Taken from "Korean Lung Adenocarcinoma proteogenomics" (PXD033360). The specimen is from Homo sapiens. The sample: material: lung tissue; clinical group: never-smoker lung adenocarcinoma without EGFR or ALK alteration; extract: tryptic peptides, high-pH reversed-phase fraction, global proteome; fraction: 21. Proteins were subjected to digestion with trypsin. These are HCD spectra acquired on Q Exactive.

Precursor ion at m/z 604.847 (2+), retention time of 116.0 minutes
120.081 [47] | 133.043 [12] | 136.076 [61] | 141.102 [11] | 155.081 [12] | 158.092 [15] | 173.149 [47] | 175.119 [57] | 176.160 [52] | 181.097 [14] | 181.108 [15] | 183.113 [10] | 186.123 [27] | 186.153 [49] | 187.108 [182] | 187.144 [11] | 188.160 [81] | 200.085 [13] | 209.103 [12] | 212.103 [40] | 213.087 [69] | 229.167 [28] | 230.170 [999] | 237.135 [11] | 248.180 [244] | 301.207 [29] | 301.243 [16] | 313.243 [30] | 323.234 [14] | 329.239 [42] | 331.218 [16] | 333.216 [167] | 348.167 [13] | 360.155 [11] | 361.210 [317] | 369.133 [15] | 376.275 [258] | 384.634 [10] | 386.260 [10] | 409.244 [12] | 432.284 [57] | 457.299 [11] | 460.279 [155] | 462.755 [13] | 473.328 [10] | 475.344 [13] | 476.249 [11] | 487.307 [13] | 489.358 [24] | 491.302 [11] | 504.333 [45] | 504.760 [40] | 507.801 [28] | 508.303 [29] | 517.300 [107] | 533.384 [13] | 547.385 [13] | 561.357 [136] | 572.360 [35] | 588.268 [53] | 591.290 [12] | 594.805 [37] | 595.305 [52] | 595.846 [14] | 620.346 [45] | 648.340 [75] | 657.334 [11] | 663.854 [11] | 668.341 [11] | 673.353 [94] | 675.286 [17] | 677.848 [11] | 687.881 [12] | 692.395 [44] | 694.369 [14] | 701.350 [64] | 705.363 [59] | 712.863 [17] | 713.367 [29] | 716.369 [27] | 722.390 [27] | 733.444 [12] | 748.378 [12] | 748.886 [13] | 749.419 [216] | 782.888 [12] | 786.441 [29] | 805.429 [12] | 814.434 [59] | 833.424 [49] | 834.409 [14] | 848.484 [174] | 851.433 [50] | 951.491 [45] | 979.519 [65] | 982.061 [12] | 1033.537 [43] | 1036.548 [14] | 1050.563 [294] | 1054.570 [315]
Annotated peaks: 376.275 y1; 504.333 y2; 561.357 y3; 692.395 y4; 749.419 y5; 848.484 y6; 361.210 b1; 460.279 b2; 517.300 b3; 648.340 b4; 705.363 b5; 833.424 b6; 487.307 y2-NH3; 333.216 a1; 432.284 a2; 620.346 a4; 805.429 a6; 595.846 prec-H2O²⁺; 230.170 tag ion
Peptide: (+229.16)-MVGMGQK(+229.16)
Match confidence: secure
Modified residues: a TMT 6/10/11-plex tag on the N-terminus and a TMT 6/10/11-plex tag on K7 | Molecular formula: C46[13C]8H95N11[15N]2O13S2 | Calculated mass: 1207.6823 Da | Intensity explained: 49% | Cleavages seen: 6 of 6 | Precursor neutral mass: 1207.679 Da | Specificity: one end was not made by the enzyme | Order not shown by the fragments: none